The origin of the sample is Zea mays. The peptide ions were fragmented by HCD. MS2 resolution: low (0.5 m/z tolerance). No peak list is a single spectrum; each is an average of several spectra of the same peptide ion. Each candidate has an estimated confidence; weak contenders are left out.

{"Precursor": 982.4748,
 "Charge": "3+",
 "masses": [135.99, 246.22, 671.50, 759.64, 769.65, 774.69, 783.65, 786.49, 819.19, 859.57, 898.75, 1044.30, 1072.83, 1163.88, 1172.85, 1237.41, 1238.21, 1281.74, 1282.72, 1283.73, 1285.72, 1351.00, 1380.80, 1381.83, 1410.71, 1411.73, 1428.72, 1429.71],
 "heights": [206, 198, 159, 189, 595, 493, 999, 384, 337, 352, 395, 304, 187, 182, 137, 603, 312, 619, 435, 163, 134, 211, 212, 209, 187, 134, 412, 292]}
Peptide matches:
1. DRTAVQDTFSYGSHVMQYGSLELNVK | 90%
Mods: none
Chemical formula: C128H197N35O43S
Monoisotopic mass: 2944.4025 Da
Share of listed intensity explained: 81%
Peak assignments:
246.22	y2
671.50	b6 or b12++
759.64	y13++
774.69	b14-H2O++
783.65	b14++
786.49	b7
859.57	y8
898.75	b16++
1044.30	b18++
1072.83	b19++
1163.88	b21-H2O++
1172.85	b21++
1237.41	b22++
1281.74	y11
1282.72	y11 isotope
1351.00	b24++
1380.80	y12
1381.83	y12 isotope
1410.71	b13-H2O
1411.73	b13-H2O isotope
1428.72	b13
1429.71	b13 isotope